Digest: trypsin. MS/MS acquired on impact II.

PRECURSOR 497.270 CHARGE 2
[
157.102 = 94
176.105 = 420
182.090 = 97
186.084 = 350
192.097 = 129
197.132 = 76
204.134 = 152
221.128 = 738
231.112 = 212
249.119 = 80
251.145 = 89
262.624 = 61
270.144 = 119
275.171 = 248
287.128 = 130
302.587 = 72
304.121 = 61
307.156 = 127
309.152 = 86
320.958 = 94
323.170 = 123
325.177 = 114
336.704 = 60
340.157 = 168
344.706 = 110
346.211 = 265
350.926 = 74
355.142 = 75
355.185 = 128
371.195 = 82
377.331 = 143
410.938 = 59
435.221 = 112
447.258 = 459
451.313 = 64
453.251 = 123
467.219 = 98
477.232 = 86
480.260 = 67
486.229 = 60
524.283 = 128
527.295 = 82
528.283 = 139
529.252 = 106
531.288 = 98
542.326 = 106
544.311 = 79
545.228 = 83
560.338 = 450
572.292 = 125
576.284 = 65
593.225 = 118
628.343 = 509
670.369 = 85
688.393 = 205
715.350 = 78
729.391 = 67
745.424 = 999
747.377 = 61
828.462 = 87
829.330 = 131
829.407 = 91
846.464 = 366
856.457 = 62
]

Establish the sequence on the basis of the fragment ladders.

The neutral mass calculated from the precursor m/z 497.270 and charge 2+ is 992.525 Da.

From a start of water plus a proton (19.018), the y ions read from the C-terminal end:
y2 204.134: +185.116 = maybe G + K; order not shown
y3 275.171: +71.037 = A
y4 346.211: +71.040 = A
y5 447.258: +101.047 = T
y6 560.338: +113.080 = L/I
y7 688.393: +128.055 = Q
y8 745.424: +57.031 = G
y9 846.464: +101.040 = T
From the end of the y ladder to the whole peptide (MH+): 147.07 = F

That gives FTGQLTAA{185.116}; these steps do not settle the rest. Any L could be I.

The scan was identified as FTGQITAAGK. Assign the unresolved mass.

GK weighs 185.116, for the gap of 185.116.
The peptide's calculated mass is 992.529 Da.

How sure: 0.99
Assignments:
745.424: y(8)+
221.128: a(2)+
447.258: y(5)+
560.338: y(6)+
846.464: y(9)+
346.211: y(4)+
275.171: y(3)+
231.112: b(2)-H2O+
688.393: y(7)+
204.134: y(2)+
344.706: y(7)++
542.326: y(6)-H2O+
829.407: b(9)-H2O+
828.462: y(9)-H2O+
249.119: b(2)+